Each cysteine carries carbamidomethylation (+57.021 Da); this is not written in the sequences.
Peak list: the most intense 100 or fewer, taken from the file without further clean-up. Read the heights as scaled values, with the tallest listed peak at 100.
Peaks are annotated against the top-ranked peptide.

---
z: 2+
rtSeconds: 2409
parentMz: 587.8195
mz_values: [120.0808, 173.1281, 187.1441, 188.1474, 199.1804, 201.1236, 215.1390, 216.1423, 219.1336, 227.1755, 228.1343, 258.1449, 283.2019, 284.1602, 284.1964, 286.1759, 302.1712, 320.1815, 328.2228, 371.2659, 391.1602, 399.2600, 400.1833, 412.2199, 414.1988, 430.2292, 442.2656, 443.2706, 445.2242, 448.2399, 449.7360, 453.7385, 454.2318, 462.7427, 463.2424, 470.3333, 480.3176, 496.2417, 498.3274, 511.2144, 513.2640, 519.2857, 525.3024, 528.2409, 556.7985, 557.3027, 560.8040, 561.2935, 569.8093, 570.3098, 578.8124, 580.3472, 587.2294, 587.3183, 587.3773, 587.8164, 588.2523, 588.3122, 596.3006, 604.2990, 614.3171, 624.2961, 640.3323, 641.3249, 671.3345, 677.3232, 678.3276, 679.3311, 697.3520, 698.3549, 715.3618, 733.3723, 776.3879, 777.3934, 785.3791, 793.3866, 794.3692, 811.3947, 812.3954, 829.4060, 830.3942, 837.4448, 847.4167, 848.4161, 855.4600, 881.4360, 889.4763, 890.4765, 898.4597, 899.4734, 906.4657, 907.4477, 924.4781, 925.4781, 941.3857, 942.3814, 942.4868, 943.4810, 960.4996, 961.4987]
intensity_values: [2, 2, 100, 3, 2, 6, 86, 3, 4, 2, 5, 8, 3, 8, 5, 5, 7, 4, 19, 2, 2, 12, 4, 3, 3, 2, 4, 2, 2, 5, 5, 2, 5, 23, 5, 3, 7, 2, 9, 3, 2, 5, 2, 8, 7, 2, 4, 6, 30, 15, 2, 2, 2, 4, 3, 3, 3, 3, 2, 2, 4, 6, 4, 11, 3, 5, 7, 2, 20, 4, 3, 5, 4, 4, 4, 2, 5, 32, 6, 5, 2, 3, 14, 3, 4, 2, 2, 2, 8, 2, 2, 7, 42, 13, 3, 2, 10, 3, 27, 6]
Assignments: y2 at 219.13, y3 at 320.18, y4 at 448.24, y7 at 733.37, y8 at 847.42, y9 at 960.50, b2 at 215.14, b3 at 328.22, b4 at 442.27, b6 at 614.32, b8 at 855.46, y2-H2O at 201.12, y3-H2O at 302.17, y4-H2O at 430.23, y7-H2O at 715.36, y8-H2O at 829.41, y8-NH3 at 830.39, y9-H2O at 942.49, b6-H2O at 596.30, b8-H2O at 837.44, a2 at 187.14, precursor-H2O^2 at 578.81, precursor^2 at 587.82, LL-CO internal at 199.18, LL internal at 227.18, LN internal at 228.13, LNGD internal at 400.18, GDLQ internal at 414.20, a2 13C at 188.15, b2 13C at 216.14, b4 13C at 443.27, y8 13C at 848.42, y9 13C at 961.50
Best candidate: TLLNGDLQTSI
Match confidence: almost certain
Other possibilities: none found
Modified residues: none; Elemental formula: C50H87N13O19; Calculated monoisotopic mass: 1173.6241 Da; Precursor mass error: +0.3 ppm; Backbone bonds with an ion: 7 of 10; Observed mass: 1173.624 Da; Residues whose order the peaks leave open: T1-L2, G5-D6, S10-I11

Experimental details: The sample: run type: standard. Tandem mass spectra were obtained by HCD. No biological sample was used; the peptides were synthesised.